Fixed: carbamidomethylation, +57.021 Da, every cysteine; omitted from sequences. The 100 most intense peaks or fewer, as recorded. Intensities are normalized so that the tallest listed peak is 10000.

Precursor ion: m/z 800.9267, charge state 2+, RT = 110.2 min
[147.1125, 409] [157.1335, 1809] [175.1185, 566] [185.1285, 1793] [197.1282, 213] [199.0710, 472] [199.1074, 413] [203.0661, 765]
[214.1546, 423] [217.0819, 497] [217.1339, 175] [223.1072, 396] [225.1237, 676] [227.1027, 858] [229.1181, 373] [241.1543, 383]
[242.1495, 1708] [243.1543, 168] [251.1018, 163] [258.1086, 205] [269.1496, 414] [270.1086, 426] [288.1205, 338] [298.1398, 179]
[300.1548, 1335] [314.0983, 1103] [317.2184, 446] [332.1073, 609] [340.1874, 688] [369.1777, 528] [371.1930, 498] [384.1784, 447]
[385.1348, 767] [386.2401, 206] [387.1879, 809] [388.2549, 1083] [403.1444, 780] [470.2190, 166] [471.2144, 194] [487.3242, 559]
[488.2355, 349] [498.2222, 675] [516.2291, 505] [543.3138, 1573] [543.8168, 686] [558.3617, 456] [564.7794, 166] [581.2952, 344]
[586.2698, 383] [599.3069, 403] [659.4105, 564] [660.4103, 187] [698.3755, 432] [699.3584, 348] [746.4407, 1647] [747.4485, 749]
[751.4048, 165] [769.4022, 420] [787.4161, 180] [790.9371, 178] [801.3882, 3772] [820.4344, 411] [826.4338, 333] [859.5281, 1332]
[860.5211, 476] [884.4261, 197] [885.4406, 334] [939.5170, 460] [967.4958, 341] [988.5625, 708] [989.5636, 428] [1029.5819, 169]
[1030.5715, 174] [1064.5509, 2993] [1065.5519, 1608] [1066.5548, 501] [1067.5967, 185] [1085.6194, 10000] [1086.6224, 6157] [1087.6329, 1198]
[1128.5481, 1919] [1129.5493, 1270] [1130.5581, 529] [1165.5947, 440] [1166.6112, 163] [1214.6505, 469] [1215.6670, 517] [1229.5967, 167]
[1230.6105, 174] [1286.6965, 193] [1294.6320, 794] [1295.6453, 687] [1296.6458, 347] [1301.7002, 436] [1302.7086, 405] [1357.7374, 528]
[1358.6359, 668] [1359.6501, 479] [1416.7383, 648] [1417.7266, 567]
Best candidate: ALDSEPELSTAVAGLK
Confidence in the match: 0.99
Other candidates: none
Precursor error: +2.0 ppm
Matched intensity: 58%
Bond coverage: 13 of 15
From protein: Uncharacterized protein (B9G79_17655, A0A1Z3NCV5)
Position in protein: 90-105
Neutral mass: 1599.839 Da
Fragment assignments: 147.1125 [y1], 157.1335 [a2], 185.1285 [b2], 199.0710 [int SE-H2O], 199.1074 [int EP-CO], 203.0661 [int DS], 217.0819 [int SE], 227.1027 [int EP], 229.1181 [int LD], 242.1495 [int AVA], 243.1543 [int AVA isotope], 300.1548 [b3], 314.0983 [int DSE-H2O], 317.2184 [y3], 332.1073 [int DSE], 340.1874 [int PEL], 369.1777 [b4-H2O], 387.1879 [b4], 388.2549 [y4], 487.3242 [y5], 488.2355 [a5], 498.2222 [b5-H2O], 516.2291 [b5], 543.3138 [y11 2+], 543.8168 [y11 2+ isotope], 558.3617 [y6], 599.3069 [int PELSTA], 659.4105 [y7], 660.4103 [y7 isotope], 746.4407 [y8], 747.4485 [y8 isotope], 859.5281 [y9], 988.5625 [y10], 989.5636 [y10 isotope], 1085.6194 [y11], 1086.6224 [y11 isotope], 1087.6329 [y11 2nd isotope], 1214.6505 [y12], 1301.7002 [y13], 1302.7086 [y13 isotope]

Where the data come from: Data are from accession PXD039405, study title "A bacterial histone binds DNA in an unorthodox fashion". Conditions of this sample: organism: Bdellovibrio bacteriovorus; material: cells; extract: whole cell extract; method: Q Exactive, HCD, 120 min gradient. Digestion protease: trypsin. The fragments were produced by HCD.